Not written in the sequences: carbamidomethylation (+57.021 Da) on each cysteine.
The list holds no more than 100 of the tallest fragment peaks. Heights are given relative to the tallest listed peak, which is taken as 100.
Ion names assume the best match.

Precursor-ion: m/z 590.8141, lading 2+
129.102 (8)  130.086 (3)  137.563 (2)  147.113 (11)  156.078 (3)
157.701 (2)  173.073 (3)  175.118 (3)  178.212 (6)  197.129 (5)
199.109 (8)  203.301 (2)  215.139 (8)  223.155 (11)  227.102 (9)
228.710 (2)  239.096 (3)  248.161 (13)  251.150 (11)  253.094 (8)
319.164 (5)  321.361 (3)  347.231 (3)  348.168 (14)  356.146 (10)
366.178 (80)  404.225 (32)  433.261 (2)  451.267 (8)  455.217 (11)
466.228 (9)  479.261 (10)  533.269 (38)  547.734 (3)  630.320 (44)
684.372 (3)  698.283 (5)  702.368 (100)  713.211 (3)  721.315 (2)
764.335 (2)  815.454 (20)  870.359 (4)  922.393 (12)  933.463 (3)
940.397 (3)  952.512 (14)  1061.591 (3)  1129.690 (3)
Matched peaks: 147.113 y1 +K; 248.161 y2 +T; 347.231 y3 +V; 702.368 y6 +PEE; 815.454 y7 +I; 952.512 y8 +H; 366.178 b3 +LDH; 479.261 b4 +I; 933.463 b8; 129.102 y1-H2O; 130.086 y1-NH3; 348.168 b3-H2O; 451.267 a4; 199.109 PE-CO internal; 223.155 HI-CO internal; 227.102 PE internal; 251.150 HI internal; 253.094 DH internal; 356.146 PEE internal; 455.217 PEEV internal
Suggested sequence: LDHIPEEVTK [99%]
Modified residues: none
Molecular formula: C52H85N13O18
Precursor mass error: +0.1 ppm
Matched intensity: 62%
Source protein: 39S ribosomal protein L13, mitochondrial (LOC113504948, A0A7E5WSJ0)
Position in protein: 154-163

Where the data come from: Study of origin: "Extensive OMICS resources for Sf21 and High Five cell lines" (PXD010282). Organisms in this study: Spodoptera frugiperda and Trichoplusia ni. Digestion: trypsin. Fragments with a clear isotope pattern were recalculated as singly charged ions.